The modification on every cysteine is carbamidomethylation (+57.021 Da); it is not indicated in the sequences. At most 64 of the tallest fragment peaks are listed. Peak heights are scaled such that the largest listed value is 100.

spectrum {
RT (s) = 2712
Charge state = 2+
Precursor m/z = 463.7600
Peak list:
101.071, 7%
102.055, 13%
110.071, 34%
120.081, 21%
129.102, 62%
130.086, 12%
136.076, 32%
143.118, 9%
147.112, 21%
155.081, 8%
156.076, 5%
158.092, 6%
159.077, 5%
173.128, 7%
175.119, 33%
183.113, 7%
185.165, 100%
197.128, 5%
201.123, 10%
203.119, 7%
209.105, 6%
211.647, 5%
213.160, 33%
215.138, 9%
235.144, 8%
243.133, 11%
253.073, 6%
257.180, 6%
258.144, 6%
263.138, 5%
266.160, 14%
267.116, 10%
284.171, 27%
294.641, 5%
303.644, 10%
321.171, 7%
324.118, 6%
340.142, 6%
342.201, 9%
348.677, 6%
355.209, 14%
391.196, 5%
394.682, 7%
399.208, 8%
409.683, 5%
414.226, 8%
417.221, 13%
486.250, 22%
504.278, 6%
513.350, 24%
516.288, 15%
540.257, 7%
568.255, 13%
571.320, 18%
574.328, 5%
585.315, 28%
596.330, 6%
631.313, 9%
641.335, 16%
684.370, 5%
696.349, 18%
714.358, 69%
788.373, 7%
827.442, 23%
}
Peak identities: 102.055 is imm. E, 110.071 is imm. H, 129.102 is y1-H2O, 130.086 is y1-NH3, 147.112 is y1, 185.165 is a2, 213.160 is b2, 215.138 is internal-LE-CO, 243.133 is internal-LE, 266.160 is y2-H2O, 284.171 is y2, 340.142 is internal-MAH, 342.201 is b3, 348.677 is y6-H2O^2, 355.209 is y3, 414.226 is y7^2, 486.250 is y4, 585.315 is y5, 696.349 is y6-H2O, 714.358 is y6, 827.442 is y7
Peptide call: VLEVMAHK
Certainty: firm, 99%
Alternatives: nothing close
Modified residues: none
Formula: C41H71N11O11S
Calculated monoisotopic mass: 925.5055 Da
Precursor mass error: -0.1 ppm
Share of listed intensity explained: 57%
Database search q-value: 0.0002
Protein match: Sorting nexin-31 (Snx31, Q6P8Y7)
Measured neutral mass: 925.505 Da

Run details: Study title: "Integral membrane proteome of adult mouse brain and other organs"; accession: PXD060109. Origin (species): Mus musculus. Sample conditions: genotype: wild type; material: bladder; extract: integral membrane fraction (carbonate-extracted); time: adult. enzyme=trypsin.